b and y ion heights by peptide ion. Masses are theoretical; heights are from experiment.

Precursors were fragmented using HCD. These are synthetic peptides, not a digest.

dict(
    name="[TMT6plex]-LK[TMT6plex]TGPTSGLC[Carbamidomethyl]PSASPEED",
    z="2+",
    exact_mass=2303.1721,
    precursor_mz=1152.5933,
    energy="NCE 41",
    mz=np.array([134.045, 263.087, 343.254, 392.130, 489.183, 576.215, 657.413, 700.512, 737.429, 801.560, 829.471, 831.337, 858.581, 1056.682, 1143.714, 1200.735, 1313.819, 1473.850]),
    intensity=np.array([4037, 1346, 3270, 961, 8459, 1346, 9614, 9999, 7497, 4615, 1154, 385, 3462, 1539, 2115, 5192, 3077, 1154]),
    ann=["y1", "y2", "b1", "y3", "y4", "y5", "b9(2+)", "b2", "b10(2+)", "b3", "b12(2+)", "y8", "b4", "b6", "b7", "b8", "b9", "b10"]
)

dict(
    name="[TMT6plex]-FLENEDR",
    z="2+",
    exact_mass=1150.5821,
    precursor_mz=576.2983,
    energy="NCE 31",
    mz=np.array([175.119, 290.146, 377.239, 490.323, 533.231, 619.365, 662.274, 733.408, 775.358, 862.451, 977.478]),
    intensity=np.array([9999, 7402, 2199, 2099, 2500, 3501, 900, 2400, 1800, 6401, 8998]),
    ann=["y1", "y2", "b1", "b2", "y4", "b3", "y5", "b4", "y6", "b5", "b6"]
)

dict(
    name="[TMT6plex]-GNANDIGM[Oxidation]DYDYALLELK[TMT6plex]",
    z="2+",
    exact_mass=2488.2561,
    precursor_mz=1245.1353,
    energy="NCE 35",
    mz=np.array([287.192, 376.276, 401.235, 472.272, 489.360, 586.315, 618.402, 701.342, 731.486, 814.426, 844.570, 871.447, 915.608, 1018.482, 1078.671, 1133.509, 1193.698, 1296.573, 1356.761, 1411.600, 1471.788, 1574.663, 1645.700, 1675.845, 1758.784]),
    intensity=np.array([700, 4799, 1400, 1200, 4099, 1600, 2900, 9999, 2300, 3401, 1800, 1500, 1400, 400, 3501, 1000, 900, 200, 2300, 1100, 800, 200, 300, 400, 300]),
    ann=["b1", "y1", "b2", "b3", "y2", "b4", "y3", "b5", "y4", "b6", "y5", "b7", "y6", "b8", "y7", "b9", "y8", "b10", "y9", "b11", "y10", "b12", "b13", "y12", "b14"]
)

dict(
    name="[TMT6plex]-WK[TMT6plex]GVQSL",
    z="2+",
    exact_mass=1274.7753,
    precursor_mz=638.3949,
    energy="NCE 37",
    mz=np.array([132.102, 219.134, 347.193, 416.250, 465.302, 529.332, 572.848, 830.529, 860.540, 929.597, 1057.656]),
    intensity=np.array([500, 600, 400, 1899, 5698, 9999, 4699, 600, 1899, 800, 200]),
    ann=["y1", "y2", "y3", "b1", "b4(2+)", "b5(2+)", "b6(2+)", "b3", "y6", "b4", "b5"]
)

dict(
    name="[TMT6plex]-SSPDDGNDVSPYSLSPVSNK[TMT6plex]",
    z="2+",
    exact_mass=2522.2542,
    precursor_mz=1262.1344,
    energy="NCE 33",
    mz=np.array([317.202, 376.276, 404.234, 490.319, 577.351, 616.314, 731.341, 773.472, 788.362, 860.504, 902.405, 973.588, 1017.432, 1060.620, 1116.501, 1203.533, 1223.683, 1320.736, 1407.768, 1463.649, 1506.837, 1550.681, 1663.765, 1750.797, 1792.928]),
    intensity=np.array([1600, 2500, 3200, 1600, 4499, 4299, 9999, 7997, 300, 5000, 700, 1100, 5600, 1600, 2300, 2800, 600, 3501, 1899, 500, 1100, 300, 300, 300, 900]),
    ann=["b1", "y1", "b2", "y2", "y3", "b4", "b5", "y5", "b6", "y6", "b7", "y7", "b8", "y8", "b9", "b10", "y9", "y10", "y11", "b12", "y12", "b13", "b14", "b15", "y15"]
)

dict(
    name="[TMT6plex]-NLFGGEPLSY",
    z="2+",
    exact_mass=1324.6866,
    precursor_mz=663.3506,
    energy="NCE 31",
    mz=np.array([182.081, 269.113, 344.213, 457.297, 479.250, 604.366, 661.387, 718.409, 847.451, 944.504, 1057.588, 1144.620]),
    intensity=np.array([1200, 1800, 300, 700, 1100, 1400, 900, 1400, 9999, 500, 1300, 200]),
    ann=["y1", "y2", "b1", "b2", "y4", "b3", "b4", "b5", "b6", "b7", "b8", "b9"]
)